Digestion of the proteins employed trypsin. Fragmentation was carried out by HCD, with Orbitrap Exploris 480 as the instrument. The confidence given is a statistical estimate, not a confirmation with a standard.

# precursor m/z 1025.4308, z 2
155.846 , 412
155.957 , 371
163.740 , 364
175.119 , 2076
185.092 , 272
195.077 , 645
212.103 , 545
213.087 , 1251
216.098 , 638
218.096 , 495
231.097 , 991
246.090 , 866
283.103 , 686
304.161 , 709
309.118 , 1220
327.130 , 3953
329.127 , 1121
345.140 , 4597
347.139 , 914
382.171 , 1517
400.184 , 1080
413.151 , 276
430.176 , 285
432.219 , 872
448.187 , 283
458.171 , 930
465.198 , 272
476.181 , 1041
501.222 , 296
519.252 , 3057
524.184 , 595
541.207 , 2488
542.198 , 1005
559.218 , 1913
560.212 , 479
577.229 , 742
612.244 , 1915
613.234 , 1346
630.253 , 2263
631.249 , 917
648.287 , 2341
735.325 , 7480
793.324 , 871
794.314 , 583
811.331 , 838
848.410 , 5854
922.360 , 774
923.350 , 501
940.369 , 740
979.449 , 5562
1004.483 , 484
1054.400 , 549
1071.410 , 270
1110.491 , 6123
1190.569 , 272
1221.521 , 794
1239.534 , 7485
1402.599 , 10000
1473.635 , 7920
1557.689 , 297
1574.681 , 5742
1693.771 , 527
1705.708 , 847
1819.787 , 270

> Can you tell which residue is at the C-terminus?
Arginine, i.e. R.

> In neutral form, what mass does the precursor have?
It is 2048.847 Da, since (m/z − 1.00728) × 2 gives that value.

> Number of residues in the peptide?
Length: 17 residues.

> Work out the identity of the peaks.
y1 +R 175.119
y2 +E 304.161
y3 +Q 432.219
y4 +S 519.252
y6 +SE 735.325
y7 +L 848.410
y8 +M 979.449
y9 +M 1110.491
y10 +E 1239.534
y11 +Y 1402.599
y12 +A 1473.635
y13 +T 1574.681
y14 +M 1705.708
b2 +ET 231.097
b3 +N 345.140
b4 +M 476.181
b5 +T 577.229
b7 +AY 811.331
b8 +E 940.369
b9 +M 1071.410
y10-18 1221.521
b2-18 213.087
b3-18 327.130
b4-18 458.171
b5-18 559.218
b6-18 630.253
b7-18 793.324
b8-18 922.360
b8-17 923.350
a4 448.187
int TN 216.098
int NM-28 218.096
int NM 246.090
int TNM-18 329.127
int TNM 347.139
int TAYE 465.198

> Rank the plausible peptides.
{"ETNMTAYEMMLSESQER": 0.99}

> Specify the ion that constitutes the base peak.
m/z 1402.599 is identified as y11, representing the last 11 residues (YEMMLSESQER), charge 1+.

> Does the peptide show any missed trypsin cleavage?
Zero.

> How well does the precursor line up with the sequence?
With a calculated m/z of 1025.4317, the error comes to -0.9 ppm.